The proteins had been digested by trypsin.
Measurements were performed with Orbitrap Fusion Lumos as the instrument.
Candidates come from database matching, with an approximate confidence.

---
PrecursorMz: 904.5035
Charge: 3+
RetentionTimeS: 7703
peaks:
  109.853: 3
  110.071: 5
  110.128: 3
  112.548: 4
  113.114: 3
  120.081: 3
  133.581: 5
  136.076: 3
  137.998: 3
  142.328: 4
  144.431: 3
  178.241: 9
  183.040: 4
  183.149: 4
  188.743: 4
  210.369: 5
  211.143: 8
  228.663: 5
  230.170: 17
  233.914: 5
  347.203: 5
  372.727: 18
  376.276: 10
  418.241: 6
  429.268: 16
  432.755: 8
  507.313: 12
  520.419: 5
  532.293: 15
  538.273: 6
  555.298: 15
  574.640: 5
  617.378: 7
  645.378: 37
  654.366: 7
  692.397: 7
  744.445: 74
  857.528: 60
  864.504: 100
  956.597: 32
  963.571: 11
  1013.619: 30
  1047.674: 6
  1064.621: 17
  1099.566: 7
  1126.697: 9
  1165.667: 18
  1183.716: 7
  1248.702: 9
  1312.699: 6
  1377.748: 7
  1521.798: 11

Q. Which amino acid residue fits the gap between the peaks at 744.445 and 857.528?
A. Between the peaks lies a gap of 113.083, matching leucine or isoleucine (L/I), for which the residue mass is 113.084.

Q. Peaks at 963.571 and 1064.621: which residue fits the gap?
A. Difference 101.050, in line with threonine (T) (residue mass 101.048).

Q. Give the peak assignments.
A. [(110.071, "immonium H"), (183.149, "int(PL-CO)"), (211.143, "int(PL)"), (230.170, "tag ion"), (347.203, "y3+"), (418.241, "y4+"), (432.755, "y8++"), (532.293, "b4+"), (538.273, "y5-NH3+"), (555.298, "y5+"), (617.378, "a5+"), (645.378, "b5+"), (654.366, "y6+"), (744.445, "b6+"), (857.528, "b7+"), (864.504, "y8+"), (956.597, "b8+"), (963.571, "y9+"), (1013.619, "b9+"), (1064.621, "y10+"), (1126.697, "b10+"), (1165.667, "y11+"), (1183.716, "b11+"), (1248.702, "y12-CH4SO+"), (1312.699, "y12+"), (1377.748, "y13-CH4SO+"), (1521.798, "y15-CH4SO+")]

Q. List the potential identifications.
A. [TMT6plex]-SGGTLVLVGLGSEM[Oxidation]TTVPLVHAATR
Probability: 0.99

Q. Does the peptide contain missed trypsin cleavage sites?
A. No missed cleavages.

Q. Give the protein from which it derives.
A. Sorbitol dehydrogenase (SORD, A0ABI8A7R5), residues 265 to 289.

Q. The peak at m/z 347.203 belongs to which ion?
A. Ion y3+ is the peak at m/z 347.203: the last 3 residues (ATR), charge 1+.

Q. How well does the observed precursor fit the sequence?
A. Against the calculated m/z of 904.5036, the error is -0.1 ppm.